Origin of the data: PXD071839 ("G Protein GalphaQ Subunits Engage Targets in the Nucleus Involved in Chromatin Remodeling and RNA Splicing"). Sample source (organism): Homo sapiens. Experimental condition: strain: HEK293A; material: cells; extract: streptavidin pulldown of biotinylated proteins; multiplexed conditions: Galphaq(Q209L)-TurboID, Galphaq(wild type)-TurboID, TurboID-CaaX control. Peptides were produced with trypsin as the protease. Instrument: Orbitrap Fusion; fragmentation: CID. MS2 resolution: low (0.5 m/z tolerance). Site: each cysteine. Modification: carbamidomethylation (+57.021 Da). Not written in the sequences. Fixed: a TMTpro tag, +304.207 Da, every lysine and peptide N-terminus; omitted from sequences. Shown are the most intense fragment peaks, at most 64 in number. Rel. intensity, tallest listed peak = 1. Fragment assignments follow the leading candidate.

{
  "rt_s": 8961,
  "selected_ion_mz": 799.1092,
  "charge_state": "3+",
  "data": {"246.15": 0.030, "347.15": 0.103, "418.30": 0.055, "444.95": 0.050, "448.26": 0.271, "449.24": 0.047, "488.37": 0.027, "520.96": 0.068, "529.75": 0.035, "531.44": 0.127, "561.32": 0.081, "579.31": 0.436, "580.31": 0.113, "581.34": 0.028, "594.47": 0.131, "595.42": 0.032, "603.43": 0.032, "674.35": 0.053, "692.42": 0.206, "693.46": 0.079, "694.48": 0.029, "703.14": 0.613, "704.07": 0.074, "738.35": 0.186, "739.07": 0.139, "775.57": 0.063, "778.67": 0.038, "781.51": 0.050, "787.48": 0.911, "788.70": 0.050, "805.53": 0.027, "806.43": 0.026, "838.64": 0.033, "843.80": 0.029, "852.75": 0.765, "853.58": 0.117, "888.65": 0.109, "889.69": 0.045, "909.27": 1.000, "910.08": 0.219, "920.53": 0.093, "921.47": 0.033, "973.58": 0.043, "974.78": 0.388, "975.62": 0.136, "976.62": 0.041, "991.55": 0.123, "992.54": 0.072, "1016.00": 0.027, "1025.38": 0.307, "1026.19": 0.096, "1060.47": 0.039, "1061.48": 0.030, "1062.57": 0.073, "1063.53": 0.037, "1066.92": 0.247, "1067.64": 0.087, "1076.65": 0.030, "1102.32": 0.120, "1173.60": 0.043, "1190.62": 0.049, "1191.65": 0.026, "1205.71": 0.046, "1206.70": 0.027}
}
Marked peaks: y2 +AR at 246.15, y3 +T at 347.15, y4 +T at 448.26, y5 +M at 579.31, y6 +L at 692.42, y7 +I at 805.53, y8 +D at 920.53, y9 +A at 991.55, y10 +A at 1062.57, y11 +Q at 1190.62, b1 +I at 418.30, b2 +L at 531.44, b4 +PF at 775.57, b5 +L at 888.65, b7 +ST at 1076.65, b8 +E at 1205.71, b10++ +QA at 703.14, b11++ +A at 738.35, b13++ +DI at 852.75, b14++ +L at 909.27, b15++ +M at 974.78, b16++ +T at 1025.38, y5-H2O at 561.32, y6-H2O at 674.35, y9-H2O at 973.58, y11-NH3 at 1173.60, b18-H2O++ at 1102.32, y4 isotope at 449.24, y5 isotope at 580.31, y6 isotope at 693.46, b5 isotope at 889.69, y8 isotope at 921.47, y9 isotope at 992.54, y10 isotope at 1063.53, y11 isotope at 1191.65, b8 isotope at 1206.70
Ranking:
* ILPFLSTEQAADILMTTAR | confident, 99%
Mods: only the fixed ones | Elemental formula: C101[13C]7H180N24[15N]2O32S | Monoisotopic mass: 2394.3153 Da | Explained intensity: 68% | Source protein: Protein PAT1 homolog 1 (PATL1, Q86TB9) | Measured neutral mass: 2394.306 Da | Residues whose order the peaks leave open: P3-F4, S6-T7, A18-R19